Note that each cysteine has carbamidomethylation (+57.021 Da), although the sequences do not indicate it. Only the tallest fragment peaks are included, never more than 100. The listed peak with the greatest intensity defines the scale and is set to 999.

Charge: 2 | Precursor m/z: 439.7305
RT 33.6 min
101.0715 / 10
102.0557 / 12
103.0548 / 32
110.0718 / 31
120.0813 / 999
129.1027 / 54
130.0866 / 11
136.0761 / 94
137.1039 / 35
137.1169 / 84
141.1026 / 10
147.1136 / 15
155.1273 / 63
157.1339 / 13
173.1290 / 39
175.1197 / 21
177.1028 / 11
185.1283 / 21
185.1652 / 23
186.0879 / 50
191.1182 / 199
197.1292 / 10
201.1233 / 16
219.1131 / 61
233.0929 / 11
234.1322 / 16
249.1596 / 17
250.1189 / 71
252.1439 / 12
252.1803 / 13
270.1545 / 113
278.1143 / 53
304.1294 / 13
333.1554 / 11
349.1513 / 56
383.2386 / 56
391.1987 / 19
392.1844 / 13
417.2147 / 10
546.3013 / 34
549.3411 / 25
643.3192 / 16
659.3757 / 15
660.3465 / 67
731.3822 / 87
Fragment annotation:
- imm. F, 120.0813
- a2, 191.1182
- y2, 270.1545
- imm. Y, 136.0761
- y6, 731.3822
- y1-H2O, 137.1169
- int(NY-CO), 250.1189
- y5, 660.3465
- y1, 155.1273
- b2, 219.1131
- int(ANY), 349.1513
- y3, 383.2386
- int(NY), 278.1143
- int(AN), 186.0879
- y4, 546.3013
- int(NYI), 391.1987
- y5-NH3, 643.3192
- int(YID), 392.1844
- y2-H2O, 252.1439
- b3, 333.1554
Sequences that fit:
1. FANYIDK(+8.01), probability 99%
Mods: a heavy SILAC label on K7
Chemical formula: C35[13C]6H59N7[15N]2O12
Theoretical neutral mass: 877.4425 Da
Intensity explained: 82%
Bonds covered: 6 of 6
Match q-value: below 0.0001

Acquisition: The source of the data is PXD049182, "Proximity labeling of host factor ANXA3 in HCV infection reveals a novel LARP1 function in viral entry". Recorded for this sample: organism: Homo sapiens; hepatitis C virus; strain: Huh7.5; material: cell lysate streptavidin pull-down; extract: biotinylated proteins, streptavidin enrichment, in-gel trypsin digest. The proteins were cleaved with trypsin. The fragmentation method was HCD, and the measurements were made on Q Exactive.